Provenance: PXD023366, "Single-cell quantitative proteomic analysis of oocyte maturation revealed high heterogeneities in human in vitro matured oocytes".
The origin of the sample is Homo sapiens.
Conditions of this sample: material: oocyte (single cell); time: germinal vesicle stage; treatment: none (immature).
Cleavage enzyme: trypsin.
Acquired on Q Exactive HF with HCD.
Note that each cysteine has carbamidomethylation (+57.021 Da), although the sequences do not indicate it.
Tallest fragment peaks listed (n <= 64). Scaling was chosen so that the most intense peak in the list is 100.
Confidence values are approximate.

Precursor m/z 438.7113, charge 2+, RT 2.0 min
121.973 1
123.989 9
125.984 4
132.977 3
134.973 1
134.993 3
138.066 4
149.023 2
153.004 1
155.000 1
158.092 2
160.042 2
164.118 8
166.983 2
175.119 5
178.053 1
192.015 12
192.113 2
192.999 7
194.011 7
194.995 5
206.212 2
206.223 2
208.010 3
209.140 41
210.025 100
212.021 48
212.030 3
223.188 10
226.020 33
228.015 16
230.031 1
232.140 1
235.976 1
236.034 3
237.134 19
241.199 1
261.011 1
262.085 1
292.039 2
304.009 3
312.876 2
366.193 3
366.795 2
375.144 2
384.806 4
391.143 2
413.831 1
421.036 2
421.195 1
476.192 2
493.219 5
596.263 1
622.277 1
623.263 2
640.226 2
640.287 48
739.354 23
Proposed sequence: HVFTCGR
Est. probability: 99%
Other contenders: none found
Modifications: only the fixed ones
Monoisotopic mass: 875.4072 Da
Explained intensity: 33%
Bond coverage: 5 of 6
Source protein: Transducin-like enhancer protein 6 (TLE6, Q9H808)
Residues: 300-306
Species: Homo sapiens
Observed mass: 875.408 Da
Assigned peaks: y1-NH3 158.09; y1 175.12; a2 209.14; y2 232.14; b2 237.13; b3-H2O 366.19; y3-NH3 375.14; y4-NH3 476.19; y4 493.22; y5-H2O 622.28; y5-NH3 623.26; y5 640.29; y6 739.35